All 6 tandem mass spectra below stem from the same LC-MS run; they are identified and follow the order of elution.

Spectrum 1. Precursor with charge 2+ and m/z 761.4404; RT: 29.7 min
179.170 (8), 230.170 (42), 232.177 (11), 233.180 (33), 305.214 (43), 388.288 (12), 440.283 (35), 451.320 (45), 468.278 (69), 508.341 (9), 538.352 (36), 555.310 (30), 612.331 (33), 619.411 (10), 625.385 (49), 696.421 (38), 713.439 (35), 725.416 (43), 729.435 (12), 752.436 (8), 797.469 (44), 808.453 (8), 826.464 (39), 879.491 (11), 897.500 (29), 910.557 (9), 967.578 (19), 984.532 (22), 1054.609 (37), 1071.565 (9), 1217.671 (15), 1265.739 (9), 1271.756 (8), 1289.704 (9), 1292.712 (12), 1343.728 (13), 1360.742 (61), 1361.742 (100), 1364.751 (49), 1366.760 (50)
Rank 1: (+304.21)-YSGLTASSK(+304.21), probability 0.99
Mass error: -2.2 ppm
Measured neutral mass: 1520.866 Da
Ion assignments:
y1	451.320
y2	538.352
y3	625.385
y4	696.421
y5	797.469
y6	910.557
y7	967.578
y8	1054.609
b1	468.278
b2	555.310
b3	612.331
b4	725.416
b5	826.464
b6	897.500
b7	984.532
b8	1071.565
b5-H2O	808.453
b6-H2O	879.491
a1	440.283
prec-H2O++	752.436
whole tag	305.214

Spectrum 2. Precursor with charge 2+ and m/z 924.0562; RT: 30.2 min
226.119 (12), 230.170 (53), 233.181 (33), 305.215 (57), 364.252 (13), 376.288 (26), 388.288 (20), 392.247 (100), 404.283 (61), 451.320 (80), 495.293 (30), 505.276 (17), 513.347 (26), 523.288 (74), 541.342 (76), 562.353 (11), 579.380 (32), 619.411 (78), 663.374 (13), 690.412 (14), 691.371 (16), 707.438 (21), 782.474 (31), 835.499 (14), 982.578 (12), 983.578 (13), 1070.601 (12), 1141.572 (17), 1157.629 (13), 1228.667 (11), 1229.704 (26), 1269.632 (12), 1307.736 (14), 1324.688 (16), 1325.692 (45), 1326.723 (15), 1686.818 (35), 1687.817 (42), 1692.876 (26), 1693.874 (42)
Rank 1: (+304.21)-VHPQVTVYPAK(+304.21), probability 0.99
Mass error: +0.9 ppm
Measured neutral mass: 1846.098 Da
Ion assignments:
y1	451.320
y3	619.411
y4	782.474
b1	404.283
b2	541.342
b9-H2O	1307.736
a1	376.288
a2	513.347
whole tag	305.215

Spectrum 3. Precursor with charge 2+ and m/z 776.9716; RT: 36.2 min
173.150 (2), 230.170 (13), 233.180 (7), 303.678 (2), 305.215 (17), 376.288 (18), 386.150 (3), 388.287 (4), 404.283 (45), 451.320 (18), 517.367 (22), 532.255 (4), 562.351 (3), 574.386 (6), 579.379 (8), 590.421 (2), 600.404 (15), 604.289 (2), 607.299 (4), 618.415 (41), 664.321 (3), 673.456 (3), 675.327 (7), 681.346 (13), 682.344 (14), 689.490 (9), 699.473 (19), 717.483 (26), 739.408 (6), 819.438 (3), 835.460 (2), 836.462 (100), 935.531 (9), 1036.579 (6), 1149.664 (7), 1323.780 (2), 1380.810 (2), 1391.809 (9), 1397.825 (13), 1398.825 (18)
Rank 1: (+304.21)-VLTVPC(+57.02)QK(+304.21), probability 0.99
Mass error: -1.1 ppm
Measured neutral mass: 1551.929 Da
Ion assignments:
y1	451.320
y2	579.379
y3	739.408
y4	836.462
y5	935.531
y6	1036.579
y7	1149.664
b1	404.283
b2	517.367
b3	618.415
b4	717.483
y2-NH3	562.351
y4-NH3	819.438
b3-H2O	600.404
b4-H2O	699.473
a1	376.288
a3	590.421
a4	689.490
internal PC(+57.02)Q	386.150
whole tag	305.215

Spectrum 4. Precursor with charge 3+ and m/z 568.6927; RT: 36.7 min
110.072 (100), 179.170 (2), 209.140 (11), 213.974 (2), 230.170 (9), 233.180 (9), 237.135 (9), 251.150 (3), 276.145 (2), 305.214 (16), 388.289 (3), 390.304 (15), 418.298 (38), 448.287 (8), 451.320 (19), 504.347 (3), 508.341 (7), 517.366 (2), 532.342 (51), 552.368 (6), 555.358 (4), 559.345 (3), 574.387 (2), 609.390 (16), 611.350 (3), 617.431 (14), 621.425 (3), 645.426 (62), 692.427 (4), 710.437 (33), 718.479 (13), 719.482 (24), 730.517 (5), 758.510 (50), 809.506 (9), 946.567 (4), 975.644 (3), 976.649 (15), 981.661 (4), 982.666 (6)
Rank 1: (+304.21)-LNIIHVTGTK(+304.21), probability 0.99
Mass error: -1.6 ppm
Measured neutral mass: 1703.056 Da
Ion assignments:
y1	451.320
y2	552.368
y3	609.390
y4	710.437
y5	809.506
y6	946.567
b1	418.298
b2	532.342
b3	645.426
b4	758.510
b5++	448.287
y4-H2O	692.427
a1	390.304
a2	504.347
a3	617.431
a4	730.517
internal HV-CO	209.140
internal HV	237.135
internal IH	251.150
imm. H	110.072
whole tag	305.214

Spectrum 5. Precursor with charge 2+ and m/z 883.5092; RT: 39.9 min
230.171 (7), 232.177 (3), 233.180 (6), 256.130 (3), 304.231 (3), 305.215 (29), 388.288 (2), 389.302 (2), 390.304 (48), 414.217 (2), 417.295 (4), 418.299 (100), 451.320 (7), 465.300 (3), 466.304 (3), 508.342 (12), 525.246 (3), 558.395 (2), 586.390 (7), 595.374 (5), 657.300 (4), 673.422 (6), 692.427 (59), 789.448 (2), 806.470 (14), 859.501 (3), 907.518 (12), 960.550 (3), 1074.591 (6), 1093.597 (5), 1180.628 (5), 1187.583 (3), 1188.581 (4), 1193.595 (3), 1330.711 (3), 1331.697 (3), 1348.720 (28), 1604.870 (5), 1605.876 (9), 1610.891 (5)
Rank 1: (+304.21)-IPASWTNPSGK(+304.21), probability 0.99
Mass error: +1.1 ppm
Measured neutral mass: 1765.004 Da
Ion assignments:
y1	451.320
y2	508.342
y3	595.374
y4	692.427
y5	806.470
y6	907.518
y7	1093.597
y8	1180.628
y10	1348.720
b1	418.299
b3	586.390
b4	673.422
b5	859.501
b6	960.550
b7	1074.591
y5-NH3	789.448
y10-H2O	1330.711
y10-NH3	1331.697
a1	390.304
a3	558.395
internal PAS	256.130
internal PASWTN	657.300
whole tag	305.215

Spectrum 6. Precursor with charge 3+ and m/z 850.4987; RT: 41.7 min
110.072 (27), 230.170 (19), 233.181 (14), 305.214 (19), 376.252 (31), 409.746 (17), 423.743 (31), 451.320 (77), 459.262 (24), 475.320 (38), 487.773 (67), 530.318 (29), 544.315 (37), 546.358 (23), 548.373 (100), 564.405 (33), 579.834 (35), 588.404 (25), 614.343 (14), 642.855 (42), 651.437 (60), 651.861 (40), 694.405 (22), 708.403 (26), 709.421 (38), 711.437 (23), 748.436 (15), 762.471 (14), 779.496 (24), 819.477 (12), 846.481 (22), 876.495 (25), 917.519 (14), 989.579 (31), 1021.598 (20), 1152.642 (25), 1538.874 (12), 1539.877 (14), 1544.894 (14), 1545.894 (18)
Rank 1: (+304.21)-LQYHAGLASGLLNQQSLK(+304.21), probability 0.99
Mass error: +4.7 ppm
Measured neutral mass: 2548.474 Da
Ion assignments:
y1	451.320
y2	564.405
y3	651.437
y4	779.496
y6	1021.598
b2	546.358
b3	709.421
b4	846.481
b4++	423.743
b5	917.519
b5++	459.262
b6++	487.773
b7++	544.315
b8++	579.834
b10++	651.861
b11++	708.403
y4-NH3	762.471
b9-H2O++	614.343
b10-H2O++	642.855
imm. H	110.072
whole tag	305.214

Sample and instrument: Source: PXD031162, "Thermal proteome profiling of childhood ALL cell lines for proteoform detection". The sample was prepared from Homo sapiens. Sample details: material: cells; health: childhood B cell precursor acute lymphoblastic leukemia; extract: soluble protein after heat treatment; fraction: 56. The enzyme used for digestion was trypsin. MS2 spectra: HCD, acquired on Q Exactive HF.